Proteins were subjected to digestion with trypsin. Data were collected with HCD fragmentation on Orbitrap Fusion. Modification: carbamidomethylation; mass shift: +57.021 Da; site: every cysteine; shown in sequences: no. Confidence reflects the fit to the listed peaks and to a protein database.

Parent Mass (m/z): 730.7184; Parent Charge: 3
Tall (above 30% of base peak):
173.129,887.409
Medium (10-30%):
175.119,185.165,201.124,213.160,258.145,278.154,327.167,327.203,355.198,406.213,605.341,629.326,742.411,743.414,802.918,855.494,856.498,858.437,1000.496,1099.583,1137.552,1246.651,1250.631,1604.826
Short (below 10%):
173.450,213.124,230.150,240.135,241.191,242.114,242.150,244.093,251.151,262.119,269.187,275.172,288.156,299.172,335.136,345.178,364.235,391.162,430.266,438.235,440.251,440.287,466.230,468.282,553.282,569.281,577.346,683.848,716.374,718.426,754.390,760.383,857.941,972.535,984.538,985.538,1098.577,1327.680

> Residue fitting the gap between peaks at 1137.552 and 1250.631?
Taking the difference yields 113.079, in agreement with leucine or isoleucine (L/I), residue mass 113.084.

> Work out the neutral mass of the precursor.
Neutral mass = 3 × (m/z − 1.00728) = 2189.133 Da.

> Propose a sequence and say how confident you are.
SLSGIQPSGILHIGNYFGAMK (near certain, 99%)

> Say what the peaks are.
173.13 (a2), 887.41 (y8), 201.12 (b2), 1250.63 (y11), 1137.55 (y10), 1000.50 (y9), 802.92 (y15(2+)), 327.17 (b4-H2O), 406.21 (y4), 258.15 (internal LSG), 858.44 (y16-NH3(2+)), 605.34 (internal PSGILH), 278.15 (y2), 1604.83 (y15), 355.20 (internal PSGI), 857.94 (y16-H2O(2+)), 553.28 (y5), 242.11 (internal PSG), 345.18 (b4), 242.15 (internal IQ), 569.28 (y10(2+)), 251.15 (internal LH), 440.25 (b5-H2O), 335.14 (internal GNY), 288.16 (b3), 240.14 (internal LSG-H2O), 468.28 (internal PSGIL), 299.17 (internal GIQ), 364.24 (internal ILH), 754.39 (y14(2+))
Probably co-isolated: VLFNEILPEIDR (2+, m/z 729.40): 175.12 (y1), 213.16 (b2), 629.33 (y5), 742.41 (y6), 855.49 (y7), 984.54 (y8), 1098.58 (y9)